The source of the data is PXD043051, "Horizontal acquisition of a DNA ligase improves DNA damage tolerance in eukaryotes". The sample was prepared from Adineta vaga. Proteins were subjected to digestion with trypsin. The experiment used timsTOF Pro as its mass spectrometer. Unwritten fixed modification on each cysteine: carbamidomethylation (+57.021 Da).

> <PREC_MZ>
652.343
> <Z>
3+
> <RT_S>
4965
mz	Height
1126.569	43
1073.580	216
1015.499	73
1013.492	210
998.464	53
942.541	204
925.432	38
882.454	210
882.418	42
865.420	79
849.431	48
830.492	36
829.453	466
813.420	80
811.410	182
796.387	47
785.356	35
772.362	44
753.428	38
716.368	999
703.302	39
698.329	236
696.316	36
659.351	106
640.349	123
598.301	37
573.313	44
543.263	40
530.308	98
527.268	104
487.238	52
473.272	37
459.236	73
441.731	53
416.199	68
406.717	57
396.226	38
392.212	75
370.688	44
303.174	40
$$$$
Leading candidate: MGQVAPNLAMLIGEQVGAR
Chance of being right: 99%
Lower-ranked matches: none
Modified residues: none
Molecular formula: C83H143N25O25S2
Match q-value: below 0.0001
Neutral mass: 1954.007 Da
Explained peaks:
y7 716.368
y8 829.453
b7 698.329
y10 1073.580
b9 882.454
b10 1013.492
y9 942.541
b8 811.410
internal PNLAML 640.349
y6 659.351
internal PNLAM 527.268
y5 530.308
b9-NH3 865.420
b4 416.199
y8-NH3²⁺ 406.717
b5 487.238
b11 1126.569
y3 303.174
internal QVAP 396.226